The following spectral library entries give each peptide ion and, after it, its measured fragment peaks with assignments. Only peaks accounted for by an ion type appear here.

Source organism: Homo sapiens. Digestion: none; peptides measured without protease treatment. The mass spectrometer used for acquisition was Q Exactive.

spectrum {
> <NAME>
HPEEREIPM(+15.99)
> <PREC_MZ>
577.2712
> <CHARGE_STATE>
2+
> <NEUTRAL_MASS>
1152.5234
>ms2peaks
{166.05, 97} (y1)
{199.11, 146} (y2-CH4SO)
{235.12, 244} (b2)
{263.11, 640} (y2)
{346.15, 147} (b3-H2O)
{380.67, 109} (b6-H2O++)
{508.74, 265} (y8++)
{545.27, 195} (precursor-CH4SO++)
{726.38, 160} (y6-CH4SO)
{790.38, 231} (y6)
{891.43, 310} (b7)
{919.42, 241} (y7)
{952.47, 935} (y8-CH4SO)
{1016.47, 999} (y8)
}
Confidence: confident

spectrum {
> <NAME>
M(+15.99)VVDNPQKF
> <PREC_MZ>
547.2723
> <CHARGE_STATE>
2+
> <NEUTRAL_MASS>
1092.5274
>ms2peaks
{120.08, 202} (imm(F))
{219.12, 999} (a2)
{247.11, 495} (b2)
{294.18, 215} (y2)
{346.18, 158} (b3)
{519.29, 217} (y4)
{633.33, 227} (y5)
{748.36, 285} (y6)
{847.42, 883} (y7)
}
Confidence: confident

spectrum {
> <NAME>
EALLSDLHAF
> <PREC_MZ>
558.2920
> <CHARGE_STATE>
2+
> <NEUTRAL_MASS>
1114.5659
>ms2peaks
{166.09, 999} (y1)
{173.09, 237} (a2)
{201.09, 403} (b2)
{314.17, 163} (b3)
{374.18, 218} (y3)
{453.21, 359} (int SDLH)
{487.27, 120} (y4)
{689.33, 942} (y6)
{802.41, 500} (y7)
{915.50, 229} (y8)
}
Confidence: confident

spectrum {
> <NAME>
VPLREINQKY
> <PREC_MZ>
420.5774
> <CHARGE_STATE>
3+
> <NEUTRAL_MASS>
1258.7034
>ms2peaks
{136.08, 247} (imm(Y))
{169.13, 66} (a2)
{182.08, 175} (y1)
{293.15, 66} (y2-NH3)
{310.18, 227} (y2)
{367.25, 63} (int PLR)
{496.29, 162} (int PLRE)
{552.28, 73} (y4)
{571.82, 83} (y9-H2O++)
{580.83, 816} (y9++)
{723.41, 999} (int PLREIN)
{932.50, 74} (y7-H2O)
{950.51, 54} (y7)
{1046.56, 166} (y8-NH3)
{1063.59, 522} (y8)
{1143.62, 575} (y9-NH3)
{1160.64, 414} (y9)
}
Confidence: confident

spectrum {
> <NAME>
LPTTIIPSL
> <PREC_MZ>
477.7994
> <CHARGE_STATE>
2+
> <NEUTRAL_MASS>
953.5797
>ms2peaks
{132.10, 245} (y1)
{157.10, 134} (int PS-CO)
{167.08, 38} (int PS-H2O)
{181.10, 26} (int PT-H2O)
{183.15, 55} (a2)
{185.09, 340} (int PS)
{199.11, 56} (int PT)
{201.12, 31} (y2-H2O)
{203.10, 33} (int TT)
{211.14, 68} (b2)
{215.14, 37} (int TI)
{219.13, 224} (y2)
{282.14, 244} (int PTT-H2O)
{294.18, 50} (b3-H2O)
{298.18, 309} (y3-H2O)
{300.16, 169} (int PTT)
{310.21, 44} (int TII-H2O)
{312.19, 52} (b3)
{316.19, 885} (y3)
{328.22, 53} (int TII)
{385.24, 136} (a4)
{395.23, 477} (b4-H2O)
{411.26, 41} (y4-H2O)
{413.24, 713} (b4)
{429.27, 60} (y4)
{498.33, 442} (a5)
{508.31, 504} (b5-H2O)
{526.32, 999} (b5)
{611.41, 245} (a6)
{621.40, 249} (b6-H2O)
{639.41, 556} (b6)
{805.48, 56} (b8-H2O)
{823.50, 37} (b8)
}
Confidence: confident